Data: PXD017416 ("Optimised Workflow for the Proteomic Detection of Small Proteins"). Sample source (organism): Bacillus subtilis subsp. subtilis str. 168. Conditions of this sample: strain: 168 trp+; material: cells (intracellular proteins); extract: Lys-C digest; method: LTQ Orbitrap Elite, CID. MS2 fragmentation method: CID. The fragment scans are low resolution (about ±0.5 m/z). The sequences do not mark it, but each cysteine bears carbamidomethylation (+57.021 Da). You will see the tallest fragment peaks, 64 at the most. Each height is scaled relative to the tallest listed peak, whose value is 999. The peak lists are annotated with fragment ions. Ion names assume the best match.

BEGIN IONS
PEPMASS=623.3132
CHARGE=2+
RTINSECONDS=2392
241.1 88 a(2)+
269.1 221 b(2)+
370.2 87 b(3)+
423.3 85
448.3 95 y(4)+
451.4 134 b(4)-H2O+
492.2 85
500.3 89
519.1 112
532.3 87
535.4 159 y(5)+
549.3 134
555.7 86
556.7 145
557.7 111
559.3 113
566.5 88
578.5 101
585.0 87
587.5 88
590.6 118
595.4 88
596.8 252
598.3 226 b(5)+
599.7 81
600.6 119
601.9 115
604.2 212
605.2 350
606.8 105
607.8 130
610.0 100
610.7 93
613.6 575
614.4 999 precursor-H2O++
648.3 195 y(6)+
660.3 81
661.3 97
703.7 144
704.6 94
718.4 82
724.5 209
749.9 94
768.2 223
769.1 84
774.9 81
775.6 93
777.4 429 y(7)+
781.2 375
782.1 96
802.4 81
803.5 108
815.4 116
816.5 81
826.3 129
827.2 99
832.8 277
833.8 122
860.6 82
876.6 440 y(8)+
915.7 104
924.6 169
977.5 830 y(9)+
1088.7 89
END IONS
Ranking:
  (+26)-IETVEISDDAK (confidence 75%)
Neutral mass: 1244.612 Da